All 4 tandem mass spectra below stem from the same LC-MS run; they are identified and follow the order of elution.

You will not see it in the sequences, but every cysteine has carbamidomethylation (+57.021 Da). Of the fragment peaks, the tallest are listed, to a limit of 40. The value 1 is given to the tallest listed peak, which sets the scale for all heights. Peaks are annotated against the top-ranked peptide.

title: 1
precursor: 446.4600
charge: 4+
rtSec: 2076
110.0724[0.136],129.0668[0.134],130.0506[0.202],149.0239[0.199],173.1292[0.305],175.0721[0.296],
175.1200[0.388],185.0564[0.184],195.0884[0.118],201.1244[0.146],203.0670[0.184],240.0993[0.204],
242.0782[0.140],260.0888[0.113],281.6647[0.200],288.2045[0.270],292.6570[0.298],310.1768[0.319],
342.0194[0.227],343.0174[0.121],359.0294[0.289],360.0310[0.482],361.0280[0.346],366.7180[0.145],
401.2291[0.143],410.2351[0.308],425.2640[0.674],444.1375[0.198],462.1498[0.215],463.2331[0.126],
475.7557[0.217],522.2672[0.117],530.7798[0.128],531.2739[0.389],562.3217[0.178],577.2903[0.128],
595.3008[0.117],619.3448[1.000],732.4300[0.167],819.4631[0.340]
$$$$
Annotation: y(1) +R at 175.1200 | y(2) +I at 288.2045 | y(3) +H at 425.2640 | y(4) +H at 562.3217 | y(4)^2 at 281.6647 | y(5) +G at 619.3448 | y(5)^2 at 310.1768 | y(6) +I at 732.4300 | y(6)^2 at 366.7180 | y(7) +S at 819.4631 | y(7)^2 at 410.2351 | y(8)^2 +M at 475.7557 | b(2) +DS at 203.0670 | b(5) +DSG at 462.1498 | y(7)-H2O^2 at 401.2291 | y(9)-H2O^2 at 531.2739 | b(2)-H2O at 185.0564 | b(5)-H2O at 444.1375 | a(2) at 175.0721 | int SI-CO at 173.1292 | int GH at 195.0884 | int SI at 201.1244 | int DSG-H2O at 242.0782 | int DSG at 260.0888 | imm. H at 110.0724
Ranking:
* DSDSGLEQ(deam)MSIGHHIR - probable, 95%
Elemental formula: C72H115N23O28S
Calculated mass: 1781.8003 Da
Mass error: +6.0 ppm
Organism: Homo sapiens
Residues whose order the peaks leave open: D1-S2, D3-G5, L6-Q8

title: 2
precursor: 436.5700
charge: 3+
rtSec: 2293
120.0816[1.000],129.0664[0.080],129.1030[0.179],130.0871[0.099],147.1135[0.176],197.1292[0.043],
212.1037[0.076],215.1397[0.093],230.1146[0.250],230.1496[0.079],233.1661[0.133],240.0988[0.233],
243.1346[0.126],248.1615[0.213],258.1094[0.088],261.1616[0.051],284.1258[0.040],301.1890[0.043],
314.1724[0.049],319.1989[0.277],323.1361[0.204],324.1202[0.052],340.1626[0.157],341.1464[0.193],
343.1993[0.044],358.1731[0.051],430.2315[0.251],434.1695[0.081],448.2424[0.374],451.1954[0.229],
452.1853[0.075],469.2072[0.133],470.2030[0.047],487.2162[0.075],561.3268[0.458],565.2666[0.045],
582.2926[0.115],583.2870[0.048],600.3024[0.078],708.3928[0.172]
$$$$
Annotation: y(1) +K at 147.1135 | y(2) +T at 248.1615 | y(3) +A at 319.1989 | y(4) +E at 448.2424 | y(5) +I at 561.3268 | y(6) +F at 708.3928 | b(2) +EQ at 258.1094 | b(4) +TQ at 487.2162 | b(5) +L at 600.3024 | y(1)-H2O at 129.1030 | y(1)-NH3 at 130.0871 | y(2)-H2O at 230.1496 | y(3)-H2O at 301.1890 | y(4)-H2O at 430.2315 | b(2)-H2O at 240.0988 | b(3)-H2O at 341.1464 | b(4)-H2O at 469.2072 | b(5)-H2O at 582.2926 | a(2) at 230.1146 | int IE-CO at 215.1397 | int LF-CO at 233.1661 | int IE at 243.1346 | int LF at 261.1616 | int IEA at 314.1724 | int QTQ-H2O at 340.1626 | int TQL at 343.1993 | int QTQ at 358.1731 | imm. F at 120.0816
Ranking:
* EQTQLFIEATK - confident, 99%
Elemental formula: C58H94N14O20
Calculated mass: 1306.6769 Da
Mass error: +8.6 ppm
Organism: Homo sapiens
Residues whose order the peaks leave open: E1-Q2, T3-Q4

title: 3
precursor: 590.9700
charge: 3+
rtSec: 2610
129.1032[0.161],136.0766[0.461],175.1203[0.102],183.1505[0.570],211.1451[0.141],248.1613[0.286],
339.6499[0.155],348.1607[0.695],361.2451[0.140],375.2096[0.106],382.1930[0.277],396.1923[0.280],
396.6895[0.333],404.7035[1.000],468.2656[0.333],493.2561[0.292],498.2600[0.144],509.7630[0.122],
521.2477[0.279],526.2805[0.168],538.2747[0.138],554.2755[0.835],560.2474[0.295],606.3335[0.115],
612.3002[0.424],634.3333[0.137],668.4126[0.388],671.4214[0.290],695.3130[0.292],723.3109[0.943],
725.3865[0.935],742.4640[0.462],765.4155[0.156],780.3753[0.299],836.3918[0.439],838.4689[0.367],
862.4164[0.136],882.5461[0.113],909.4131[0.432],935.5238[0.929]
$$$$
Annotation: y(2) +TK at 248.1613 | y(4) +SY at 498.2600 | y(5) +N at 612.3002 | y(6) +L at 725.3865 | y(7) +I at 838.4689 | y(8) +P at 935.5238 | y(8)^2 at 468.2656 | y(10)^2 +YL at 606.3335 | b(5) at 560.2474 | b(6) +Y at 723.3109 | b(7) +L at 836.3918 | y(1)-H2O at 129.1032 | a(6) at 695.3130 | int LP-CO at 183.1505 | int LP at 211.1451 | int SRNY at 521.2477 | imm. Y at 136.0766
Ranking:
* SDSRNYLPILNSYTK - probable, 90%
Elemental formula: C78H123N21O26
Calculated mass: 1769.8948 Da
Mass error: -3.7 ppm
Organism: Homo sapiens
Residues whose order the peaks leave open: S1-N5, S12-Y13, T14-K15

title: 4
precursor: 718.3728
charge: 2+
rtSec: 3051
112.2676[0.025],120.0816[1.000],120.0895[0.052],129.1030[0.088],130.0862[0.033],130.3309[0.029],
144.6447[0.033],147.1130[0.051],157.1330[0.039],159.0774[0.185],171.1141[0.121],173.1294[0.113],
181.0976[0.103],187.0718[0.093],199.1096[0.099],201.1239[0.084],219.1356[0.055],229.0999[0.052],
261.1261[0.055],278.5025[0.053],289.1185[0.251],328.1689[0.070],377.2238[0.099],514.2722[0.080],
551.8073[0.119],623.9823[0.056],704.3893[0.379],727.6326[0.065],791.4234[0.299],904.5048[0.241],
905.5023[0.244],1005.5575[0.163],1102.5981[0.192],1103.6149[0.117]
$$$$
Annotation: y(1) +K at 147.1130 | y(3) +VM at 377.2238 | y(6) +PMV at 704.3893 | y(7) +S at 791.4234 | y(8) +L at 904.5048 | y(9) +T at 1005.5575 | y(10) +P at 1102.5981 | y(10)^2 at 551.8073 | b(2) +N(deam)A at 187.0718 | y(1)-H2O at 129.1030 | y(1)-NH3 at 130.0862 | y(2)-NH3 at 261.1261 | a(2) at 159.0774 | int PT-CO at 171.1141 | int LS-CO at 173.1294 | int PT-H2O at 181.0976 | int PT at 199.1096 | int LS at 201.1239 | int PM at 229.0999 | int PMV at 328.1689 | imm. F at 120.0816 | y(8) 13C at 905.5023
Ranking:
* N(deam)AFPTLSPMVVMK - confident, 99%
Elemental formula: C65H106N14O18S2
Calculated mass: 1434.7251 Da
Mass error: +4.1 ppm
Organism: Homo sapiens
Residues whose order the peaks leave open: N1-A2, P8-V10, V11-M12

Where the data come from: The analysed material came from Homo sapiens. The protease used was trypsin. Which fragmentation method? HCD.